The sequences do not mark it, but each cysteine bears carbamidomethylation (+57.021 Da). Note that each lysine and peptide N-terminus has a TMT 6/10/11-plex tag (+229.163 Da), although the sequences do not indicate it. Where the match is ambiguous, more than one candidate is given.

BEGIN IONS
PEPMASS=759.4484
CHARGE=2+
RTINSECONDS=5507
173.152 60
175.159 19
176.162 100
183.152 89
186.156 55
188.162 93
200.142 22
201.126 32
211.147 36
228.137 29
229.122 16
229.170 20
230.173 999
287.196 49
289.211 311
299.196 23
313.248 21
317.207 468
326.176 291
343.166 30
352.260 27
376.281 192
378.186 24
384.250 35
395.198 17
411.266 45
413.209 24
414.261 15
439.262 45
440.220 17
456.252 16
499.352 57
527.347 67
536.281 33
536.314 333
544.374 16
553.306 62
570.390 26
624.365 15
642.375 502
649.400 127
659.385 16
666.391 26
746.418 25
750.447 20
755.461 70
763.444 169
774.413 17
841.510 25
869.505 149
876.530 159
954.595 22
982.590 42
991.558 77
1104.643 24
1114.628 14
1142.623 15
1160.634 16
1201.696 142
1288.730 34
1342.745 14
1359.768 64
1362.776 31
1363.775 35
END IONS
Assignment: SPLDINICK
Probability correct: 0.99
Mods: only the fixed ones | Molecular formula: C61[13C]8H118N14[15N]2O19S | Monoisotopic mass: 1516.8689 Da | Precursor error: +8.8 ppm | Matched intensity: 84% | Bonds covered: 8 of 8 | Measured neutral mass: 1516.882 Da | Stretches of unproven order: none
Fragment assignments:
- int. PL-CO, 183.152
- int. IN-CO, 200.142
- int. LD-CO, 201.126
- int. PL, 211.147
- int. IN, 228.137
- int. LD, 229.122
- intact tag, 230.173
- a1, 289.211
- b1, 317.207
- int. PLD, 326.176
- int. DIN, 343.166
- y1, 376.281
- b2, 414.261
- int. PLDI, 439.262
- int. LDIN, 456.252
- a3, 499.352
- b3, 527.347
- y2, 536.314
- int. PLDIN, 553.306
- b4-H2O, 624.365
- b4, 642.375
- y3, 649.400
- int. PLDINI, 666.391
- y4-NH3, 746.418
- precursor-H2O^2+, 750.447
- b5, 755.461
- y4, 763.444
- a6, 841.510
- b6, 869.505
- y5, 876.530
- a7, 954.595
- b7, 982.590
- y6, 991.558
- y7, 1104.643
- a8, 1114.628
- b8, 1142.623
- y8, 1201.696

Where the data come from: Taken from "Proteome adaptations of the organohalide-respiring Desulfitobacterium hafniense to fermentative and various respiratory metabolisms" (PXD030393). Organism of origin: Desulfitobacterium hafniense DCB-2. Sample details: strain: DCB-2; material: cells; extract: OFF-Gel peptide fraction; fraction: 07. Cleaved with trypsin. The peptide ions were fragmented by HCD; the mass spectrometer was Orbitrap Fusion Lumos.